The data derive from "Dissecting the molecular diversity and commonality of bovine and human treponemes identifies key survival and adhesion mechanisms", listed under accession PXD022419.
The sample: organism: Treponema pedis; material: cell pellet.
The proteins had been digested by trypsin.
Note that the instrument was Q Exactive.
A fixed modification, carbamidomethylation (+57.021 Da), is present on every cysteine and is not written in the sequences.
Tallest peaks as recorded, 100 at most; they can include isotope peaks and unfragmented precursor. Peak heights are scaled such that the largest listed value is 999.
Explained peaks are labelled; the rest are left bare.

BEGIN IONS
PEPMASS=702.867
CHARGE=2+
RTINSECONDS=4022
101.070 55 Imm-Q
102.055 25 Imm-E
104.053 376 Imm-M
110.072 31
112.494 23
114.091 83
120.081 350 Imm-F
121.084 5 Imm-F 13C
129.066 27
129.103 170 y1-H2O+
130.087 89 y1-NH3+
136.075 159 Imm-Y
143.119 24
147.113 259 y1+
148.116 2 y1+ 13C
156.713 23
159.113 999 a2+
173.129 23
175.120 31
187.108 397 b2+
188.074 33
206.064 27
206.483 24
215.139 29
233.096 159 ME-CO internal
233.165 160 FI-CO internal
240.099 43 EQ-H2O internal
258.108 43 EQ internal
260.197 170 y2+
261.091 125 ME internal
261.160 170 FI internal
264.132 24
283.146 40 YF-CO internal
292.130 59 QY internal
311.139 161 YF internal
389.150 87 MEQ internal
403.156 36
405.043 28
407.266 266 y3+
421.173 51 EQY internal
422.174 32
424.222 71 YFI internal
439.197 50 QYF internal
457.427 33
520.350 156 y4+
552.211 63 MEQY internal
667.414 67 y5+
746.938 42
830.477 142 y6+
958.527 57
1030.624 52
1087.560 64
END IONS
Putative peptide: SVMEQYFIFLK [firm]
PTMs: none | Molecular formula: C68H101N13O17S | Calculated monoisotopic mass: 1403.7159 Da | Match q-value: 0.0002 | Protein match: Oligopeptide ABC transporter permease (TPE_2091, S5ZW66) | Location: 60-70